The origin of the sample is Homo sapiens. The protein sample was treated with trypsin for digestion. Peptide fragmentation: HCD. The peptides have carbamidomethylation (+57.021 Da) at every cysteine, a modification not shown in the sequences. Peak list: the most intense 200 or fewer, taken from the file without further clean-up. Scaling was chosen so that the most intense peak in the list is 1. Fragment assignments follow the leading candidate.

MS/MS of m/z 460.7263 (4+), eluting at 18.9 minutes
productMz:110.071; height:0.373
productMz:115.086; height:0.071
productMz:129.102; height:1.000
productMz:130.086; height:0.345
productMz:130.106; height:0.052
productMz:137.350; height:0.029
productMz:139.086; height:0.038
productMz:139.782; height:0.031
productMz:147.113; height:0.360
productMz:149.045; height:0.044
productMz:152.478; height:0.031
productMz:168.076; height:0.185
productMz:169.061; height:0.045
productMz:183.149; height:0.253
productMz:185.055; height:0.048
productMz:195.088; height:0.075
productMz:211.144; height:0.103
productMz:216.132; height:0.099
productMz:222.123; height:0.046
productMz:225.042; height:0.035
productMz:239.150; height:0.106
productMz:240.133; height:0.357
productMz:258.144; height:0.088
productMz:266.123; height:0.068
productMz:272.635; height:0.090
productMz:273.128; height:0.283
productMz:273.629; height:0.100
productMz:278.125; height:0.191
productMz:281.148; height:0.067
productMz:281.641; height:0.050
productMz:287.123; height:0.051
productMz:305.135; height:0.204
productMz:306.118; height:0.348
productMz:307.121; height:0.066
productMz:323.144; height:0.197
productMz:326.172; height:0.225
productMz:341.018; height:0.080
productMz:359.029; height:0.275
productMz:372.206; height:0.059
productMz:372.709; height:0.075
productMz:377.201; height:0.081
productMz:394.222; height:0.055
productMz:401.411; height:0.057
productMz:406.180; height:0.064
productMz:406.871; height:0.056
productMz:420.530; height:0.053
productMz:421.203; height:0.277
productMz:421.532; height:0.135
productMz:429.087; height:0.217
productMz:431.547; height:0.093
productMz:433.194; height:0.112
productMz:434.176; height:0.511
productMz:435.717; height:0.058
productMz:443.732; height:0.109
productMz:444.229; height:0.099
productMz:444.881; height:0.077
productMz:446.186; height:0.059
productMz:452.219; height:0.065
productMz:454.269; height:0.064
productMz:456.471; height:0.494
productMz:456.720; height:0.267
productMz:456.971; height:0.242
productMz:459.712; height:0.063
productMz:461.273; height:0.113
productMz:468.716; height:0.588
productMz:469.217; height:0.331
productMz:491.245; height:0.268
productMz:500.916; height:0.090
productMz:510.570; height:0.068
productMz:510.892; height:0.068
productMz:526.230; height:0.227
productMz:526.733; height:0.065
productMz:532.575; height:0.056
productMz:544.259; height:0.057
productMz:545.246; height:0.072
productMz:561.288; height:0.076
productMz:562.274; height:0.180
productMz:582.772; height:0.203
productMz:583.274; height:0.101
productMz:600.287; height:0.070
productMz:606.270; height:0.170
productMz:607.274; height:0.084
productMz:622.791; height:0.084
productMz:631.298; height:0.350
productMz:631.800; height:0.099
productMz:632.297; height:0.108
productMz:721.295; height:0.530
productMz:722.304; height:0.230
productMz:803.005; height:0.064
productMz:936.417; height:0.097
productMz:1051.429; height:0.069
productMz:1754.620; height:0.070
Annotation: y1 at 147.11, y3 at 377.20, y4 at 491.25, y5 at 606.27, y6 at 721.30, y8 at 936.42, y8++ at 468.72, y9++ at 526.23, y10++ at 582.77, y11++ at 631.30, y11+++ at 421.20, b3 at 323.14, y1-H2O at 129.10, y1-NH3 at 130.09, y2-H2O at 258.14, y11-NH3++ at 622.79, b2-H2O at 168.08, b2-NH3 at 169.06, b3-H2O at 305.14, b3-NH3 at 306.12, b4-H2O at 433.19, b4-NH3 at 434.18, b5-H2O at 561.29, b5-NH3 at 562.27, b5-H2O++ at 281.15, b5-NH3++ at 281.64, b8-H2O++ at 443.73, prec-NH3++++ at 456.47, int PL-CO at 183.15, int GH at 195.09, int PL at 211.14, int SK at 216.13, int HQ at 266.12, int PLD at 326.17, int DSKD at 446.19, imm(H) at 110.07, y1-H2O isotope at 130.11, b3-NH3 isotope at 307.12, b8-H2O++ isotope at 444.23, prec-NH3++++ isotope at 456.72, prec-NH3++++ 2nd isotope at 456.97, y8++ isotope at 469.22, y9++ isotope at 526.73, y10++ isotope at 583.27, y5 isotope at 607.27, y11++ isotope at 631.80, y11++ 2nd isotope at 632.30, y6 isotope at 722.30
Rank 1: QGHQKPLDSKDDNTEK
ID confidence: high, 99%
Chemical formula: C75H122N24O30 | Calculated monoisotopic mass: 1838.8759 Da | Backbone bonds with an ion: 10 of 15